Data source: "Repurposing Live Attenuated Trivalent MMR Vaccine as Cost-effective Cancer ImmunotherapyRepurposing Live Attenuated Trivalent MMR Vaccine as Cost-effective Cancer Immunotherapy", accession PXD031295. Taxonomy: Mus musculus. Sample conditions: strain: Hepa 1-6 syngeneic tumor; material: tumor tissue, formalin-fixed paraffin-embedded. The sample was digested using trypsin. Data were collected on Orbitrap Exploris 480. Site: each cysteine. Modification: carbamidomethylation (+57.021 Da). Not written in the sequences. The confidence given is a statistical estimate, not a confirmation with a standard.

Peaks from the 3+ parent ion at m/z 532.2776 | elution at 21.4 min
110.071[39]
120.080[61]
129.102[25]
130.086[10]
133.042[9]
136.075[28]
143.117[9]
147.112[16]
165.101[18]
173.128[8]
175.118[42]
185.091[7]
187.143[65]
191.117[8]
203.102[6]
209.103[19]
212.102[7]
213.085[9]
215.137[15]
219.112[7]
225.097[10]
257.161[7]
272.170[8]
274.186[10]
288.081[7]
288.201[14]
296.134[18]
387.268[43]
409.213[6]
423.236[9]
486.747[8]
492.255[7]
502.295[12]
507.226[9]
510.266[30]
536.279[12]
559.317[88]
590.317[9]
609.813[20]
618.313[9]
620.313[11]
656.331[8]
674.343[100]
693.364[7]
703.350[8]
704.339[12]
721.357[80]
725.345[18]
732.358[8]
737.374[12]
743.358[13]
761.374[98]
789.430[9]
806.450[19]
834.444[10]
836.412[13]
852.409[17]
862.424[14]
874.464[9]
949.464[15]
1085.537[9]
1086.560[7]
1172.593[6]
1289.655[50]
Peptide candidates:
- TLAHSPNLSDGDLVR (secure)
Monoisotopic mass: 1593.8111 Da | Error: -0.1 ppm | Cleavages seen: 11 of 14 | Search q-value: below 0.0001 | From protein: Interferon-induced very large GTPase 1 (Gvin1, Q80SU7) | Taxon: Mus musculus | Observed mass: 1593.811 Da | Residues the ladder does not order: T1-L2, A3-H4, P6-N7
Interpreted peaks:
674.34  y6
761.37  y7
559.32  y5
721.36  b7
187.14  a2
387.27  y3
175.12  y1
110.07  imm. H
510.27  b5
209.10  int. AH
806.45  a8
296.13  int. AHS
215.14  b2
743.36  y7-H2O
502.30  y4
704.34  b7-NH3
834.44  b8
225.10  int. HS
274.19  y2
1085.54  y10
423.24  b4
874.46  y8
703.35  b7-H2O
656.33  y6-H2O
212.10  int. PN
492.26  b5-H2O
185.09  int. SP
257.16  y2-NH3
288.08  int. DGD
693.36  a7
409.21  b8-NH3 2+
1172.59  y11